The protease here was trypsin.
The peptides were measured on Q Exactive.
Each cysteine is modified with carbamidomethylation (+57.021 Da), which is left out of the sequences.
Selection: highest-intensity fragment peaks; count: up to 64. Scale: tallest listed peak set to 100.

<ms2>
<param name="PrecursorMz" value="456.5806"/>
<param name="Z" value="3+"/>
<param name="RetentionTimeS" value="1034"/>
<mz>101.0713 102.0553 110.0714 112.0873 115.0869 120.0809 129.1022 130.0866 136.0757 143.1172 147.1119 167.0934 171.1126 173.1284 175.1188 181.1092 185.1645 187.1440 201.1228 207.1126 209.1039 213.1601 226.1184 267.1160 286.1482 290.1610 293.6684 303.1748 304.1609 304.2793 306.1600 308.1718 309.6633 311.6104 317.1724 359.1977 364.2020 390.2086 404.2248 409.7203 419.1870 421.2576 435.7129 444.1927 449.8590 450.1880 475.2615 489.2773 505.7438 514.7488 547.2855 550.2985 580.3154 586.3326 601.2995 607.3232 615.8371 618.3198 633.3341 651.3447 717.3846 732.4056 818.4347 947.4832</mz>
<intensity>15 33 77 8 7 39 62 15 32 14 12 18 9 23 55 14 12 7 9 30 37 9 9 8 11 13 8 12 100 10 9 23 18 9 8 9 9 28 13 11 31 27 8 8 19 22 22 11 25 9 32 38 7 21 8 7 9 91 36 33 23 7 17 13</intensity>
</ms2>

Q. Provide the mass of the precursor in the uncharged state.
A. Computed: 1366.720 Da. Method: (m/z − 1.00728) × 3.

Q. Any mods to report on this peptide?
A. No, nothing to report.

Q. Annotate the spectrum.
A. 102.06 (imm. E), 110.07 (imm. H), 112.09 (imm. R-NH3), 143.12 (internal AV-CO), 171.11 (internal AV), 173.13 (internal TV-CO), 175.12 (y1), 181.11 (a2), 185.16 (internal VL-CO), 201.12 (internal TV), 209.10 (b2), 213.16 (internal VL), 286.15 (y2-H2O), 290.16 (b3-H2O), 304.16 (y2), 308.17 (b3), 309.66 (y5²⁺), 317.17 (b6-H2O²⁺), 359.20 (y6²⁺), 409.72 (y7²⁺), 419.19 (y3), 421.26 (b4), 547.29 (y4), 550.30 (b5), 580.32 (y10²⁺), 601.30 (y5-NH3), 607.32 (y11-NH3²⁺), 615.84 (y11²⁺), 618.32 (y5), 633.33 (b6-H2O), 651.34 (b6), 717.38 (y6), 732.41 (b7-H2O), 818.43 (y7), 947.48 (y8)

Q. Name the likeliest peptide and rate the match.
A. HAVLETVAKDER
Assignment confidence: firm

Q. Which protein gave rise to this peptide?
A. RAP domain-containing protein (TGGT1_237010, S7UQL1), residues 193 to 204.

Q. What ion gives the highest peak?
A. The signal at m/z 304.1609 is annotated y2: the last 2 residues (ER), charge 1+.

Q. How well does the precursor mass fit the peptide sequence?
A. Referenced to the computed m/z of 456.5808, the error is -0.4 ppm.